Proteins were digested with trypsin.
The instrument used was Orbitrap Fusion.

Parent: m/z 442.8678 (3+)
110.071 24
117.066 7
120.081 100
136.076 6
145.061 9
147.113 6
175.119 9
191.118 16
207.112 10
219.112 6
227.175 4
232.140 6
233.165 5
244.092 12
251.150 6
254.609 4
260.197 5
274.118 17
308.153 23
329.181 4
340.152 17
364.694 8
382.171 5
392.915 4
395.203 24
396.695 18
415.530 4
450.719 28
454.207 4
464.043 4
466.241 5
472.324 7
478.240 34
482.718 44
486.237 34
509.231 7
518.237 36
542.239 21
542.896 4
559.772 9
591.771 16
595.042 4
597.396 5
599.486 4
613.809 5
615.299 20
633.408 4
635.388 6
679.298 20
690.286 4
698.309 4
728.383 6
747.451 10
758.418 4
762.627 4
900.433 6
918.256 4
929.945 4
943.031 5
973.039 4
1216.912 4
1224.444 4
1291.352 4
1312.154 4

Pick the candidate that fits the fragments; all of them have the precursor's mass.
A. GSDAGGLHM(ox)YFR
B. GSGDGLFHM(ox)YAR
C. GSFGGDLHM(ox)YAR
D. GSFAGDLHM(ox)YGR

D, which is GSFAGDLHM(ox)YGR. Compare the matched b and y ions: 3 for A, 3 for B, 4 for C and 12 for D.

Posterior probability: 0.99
Fragment assignments:
110.071 → imm H
117.066 → a(2)
120.081 → imm F
136.076 → imm Y
145.061 → b(2)
175.119 → y(1)
191.118 → int. FA-CO
219.112 → int. FA
232.140 → y(2)
244.092 → int. AGD
251.150 → int. LH
274.118 → b(3)-H2O
308.153 → y(5)-CH4SO 2+
340.152 → y(5) 2+
364.694 → y(6)-CH4SO 2+
395.203 → y(3)
396.695 → y(6) 2+
450.719 → y(8)-CH4SO 2+
454.207 → y(7) 2+
478.240 → y(4)-CH4SO
482.718 → y(8) 2+
486.237 → y(9)-CH4SO 2+
509.231 → y(9)-H2O 2+
518.237 → y(9) 2+
542.239 → y(4)
559.772 → y(10)-CH4SO 2+
591.771 → y(10) 2+
615.299 → y(5)-CH4SO
679.298 → y(5)
728.383 → y(6)-CH4SO
900.433 → y(8)-CH4SO